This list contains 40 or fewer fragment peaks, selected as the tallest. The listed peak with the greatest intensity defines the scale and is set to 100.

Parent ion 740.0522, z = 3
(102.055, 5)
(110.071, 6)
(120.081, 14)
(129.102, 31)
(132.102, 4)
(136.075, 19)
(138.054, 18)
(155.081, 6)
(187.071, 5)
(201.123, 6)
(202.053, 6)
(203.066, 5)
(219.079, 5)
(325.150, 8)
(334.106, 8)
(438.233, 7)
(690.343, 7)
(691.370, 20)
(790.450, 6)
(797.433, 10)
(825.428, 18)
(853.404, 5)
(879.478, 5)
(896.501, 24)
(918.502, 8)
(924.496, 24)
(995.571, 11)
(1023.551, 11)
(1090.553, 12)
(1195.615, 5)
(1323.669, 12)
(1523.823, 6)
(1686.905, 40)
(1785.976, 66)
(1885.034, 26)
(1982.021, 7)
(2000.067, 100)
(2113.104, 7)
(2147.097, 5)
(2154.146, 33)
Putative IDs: {"AM[+15.9949]DVVYALKRQGRTLYGFGG": 0.90}
Elemental formula: C99H156N28O28S
Calculated mass: 2217.1365 Da
Error: -0.8 ppm
Share of listed intensity explained: 47%
Bonds covered: 5 of 19
Ions assigned: 2000.067 y18, 1785.976 y16, 1686.905 y15, 1885.034 y17, 136.075 imm Y, 120.081 imm F, 334.106 b3, 155.081 b2-CH4SO, 219.079 b2, 2147.097 y19

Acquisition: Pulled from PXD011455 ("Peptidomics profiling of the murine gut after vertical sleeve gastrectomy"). Sample species: Mus musculus. Sample conditions: extract: 80% acetonitrile supernatant, HLB solid phase extraction, reduced and alkylated peptides. Sample preparation did not include digestion with a protease. Data were collected on Q Exactive.